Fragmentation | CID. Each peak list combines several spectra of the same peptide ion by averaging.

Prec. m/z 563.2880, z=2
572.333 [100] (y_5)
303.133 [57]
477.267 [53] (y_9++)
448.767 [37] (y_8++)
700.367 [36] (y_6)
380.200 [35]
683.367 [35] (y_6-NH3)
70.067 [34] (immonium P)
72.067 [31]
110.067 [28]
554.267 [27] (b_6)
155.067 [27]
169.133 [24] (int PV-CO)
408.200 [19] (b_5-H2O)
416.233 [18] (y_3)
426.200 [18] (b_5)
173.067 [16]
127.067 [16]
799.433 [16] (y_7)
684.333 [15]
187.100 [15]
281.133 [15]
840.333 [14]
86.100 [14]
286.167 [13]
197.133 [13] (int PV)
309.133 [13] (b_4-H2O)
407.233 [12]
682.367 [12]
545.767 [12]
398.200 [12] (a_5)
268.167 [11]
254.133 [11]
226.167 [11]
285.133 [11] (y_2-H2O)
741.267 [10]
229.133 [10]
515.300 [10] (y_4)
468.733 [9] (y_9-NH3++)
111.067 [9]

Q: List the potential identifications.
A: GDGPVQGVIHF, high, 99%

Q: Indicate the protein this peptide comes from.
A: Superoxide dismutase [Cu-Zn] (Sod1, P07632), residues 11 to 21.

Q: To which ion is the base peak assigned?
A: The ion at m/z 572.333 is y_5, corresponding to the last 5 residues (GVIHF), charge 1+.

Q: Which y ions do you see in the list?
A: y3, y4, y5, y6, y7, y8 and y9.